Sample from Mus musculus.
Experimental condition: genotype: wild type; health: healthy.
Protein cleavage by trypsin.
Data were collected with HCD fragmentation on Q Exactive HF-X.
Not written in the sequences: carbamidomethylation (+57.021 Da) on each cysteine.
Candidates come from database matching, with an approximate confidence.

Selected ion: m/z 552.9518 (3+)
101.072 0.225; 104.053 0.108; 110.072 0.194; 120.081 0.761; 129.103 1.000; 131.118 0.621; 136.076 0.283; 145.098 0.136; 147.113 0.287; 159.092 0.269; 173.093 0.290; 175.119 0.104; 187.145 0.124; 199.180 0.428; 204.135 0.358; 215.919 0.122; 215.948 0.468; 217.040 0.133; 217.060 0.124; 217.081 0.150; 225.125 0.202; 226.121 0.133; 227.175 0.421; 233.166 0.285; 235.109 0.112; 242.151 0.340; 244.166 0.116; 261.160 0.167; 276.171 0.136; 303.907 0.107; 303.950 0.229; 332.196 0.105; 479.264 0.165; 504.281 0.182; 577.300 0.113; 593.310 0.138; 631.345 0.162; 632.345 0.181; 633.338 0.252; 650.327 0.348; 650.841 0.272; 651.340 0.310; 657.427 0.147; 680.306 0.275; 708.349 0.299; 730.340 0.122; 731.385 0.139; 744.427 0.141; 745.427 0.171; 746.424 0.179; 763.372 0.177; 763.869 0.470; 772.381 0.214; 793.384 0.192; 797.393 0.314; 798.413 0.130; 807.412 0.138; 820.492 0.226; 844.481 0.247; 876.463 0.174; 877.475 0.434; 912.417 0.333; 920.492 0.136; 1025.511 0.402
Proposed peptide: LQDFKLDFGNFQGK
Estimated probability: 99%
Monoisotopic mass: 1655.8308 Da
Precursor mass error: +1.7 ppm
Intensity explained: 47%
Bonds covered: 13 of 13
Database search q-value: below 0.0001
Protein match: Gamma-glutamylcyclotransferase (Ggct, Q9D7X8)
Protein positions: 46-59
Organism: Mus musculus
Order not shown by the fragments: none
Annotated peaks:
- y1, 147.113
- y2, 204.135
- y3, 332.196
- y4, 479.264
- y5, 593.310
- y6, 650.327
- y7, 797.393
- y8, 912.417
- y9, 1025.511
- y10^2+, 577.300
- y11^2+, 650.841
- y12^2+, 708.349
- y13^2+, 772.381
- b2, 242.151
- b5, 632.345
- b6, 745.427
- y1-H2O, 129.103
- y13-H2O^2+, 763.372
- y13-NH3^2+, 763.869
- b2-NH3, 225.125
- DFKL internal, 504.281
- Imm-Q, 101.072
- Imm-F, 120.081
- y11^2+ isotope, 651.340